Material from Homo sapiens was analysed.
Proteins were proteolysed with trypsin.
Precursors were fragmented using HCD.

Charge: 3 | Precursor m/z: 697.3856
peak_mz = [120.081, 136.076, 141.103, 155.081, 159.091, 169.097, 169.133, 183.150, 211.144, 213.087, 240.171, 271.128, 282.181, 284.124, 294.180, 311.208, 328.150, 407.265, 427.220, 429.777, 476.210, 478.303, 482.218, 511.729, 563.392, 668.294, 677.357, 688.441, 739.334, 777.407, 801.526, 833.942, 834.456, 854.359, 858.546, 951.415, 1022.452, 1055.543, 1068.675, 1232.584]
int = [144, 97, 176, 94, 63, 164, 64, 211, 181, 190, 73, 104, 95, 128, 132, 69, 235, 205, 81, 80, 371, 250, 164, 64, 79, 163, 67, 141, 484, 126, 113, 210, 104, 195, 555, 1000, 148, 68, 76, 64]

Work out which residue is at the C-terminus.
Arginine, i.e. R.

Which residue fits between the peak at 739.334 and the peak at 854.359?
The match is aspartate (D): gap 115.025, residue mass 115.027.

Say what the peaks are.
482.218 y3 +FC(cam)R, 668.294 y4 +W, 739.334 y5 +A, 854.359 y6 +D, 951.415 y7 +P, 476.210 y7++, 1022.452 y8 +A, 511.729 y8++, 1232.584 y10 +PL, 169.097 b2 +AP, 478.303 b5 +PVL, 688.441 b7 +PL, 801.526 b8 +L, 858.546 b9 +G, 1068.675 b11 +PL, 141.103 a2, 155.081 int. GP, 183.150 int. LP-CO, 211.144 int. LP, 213.087 int. PD, 282.181 int. PLA, 284.124 int. APD, 294.180 int. PPV, 407.265 int. PPVL, 120.081 imm(F), 159.091 imm(W)

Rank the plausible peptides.
- APPVLPLLGPLAPDAWFC(cam)R (near certain, 99%)

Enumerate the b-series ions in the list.
b2, b5, b7, b8, b9 and b11.

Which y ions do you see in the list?
y3, y4, y5, y6, y7, y8 and y10.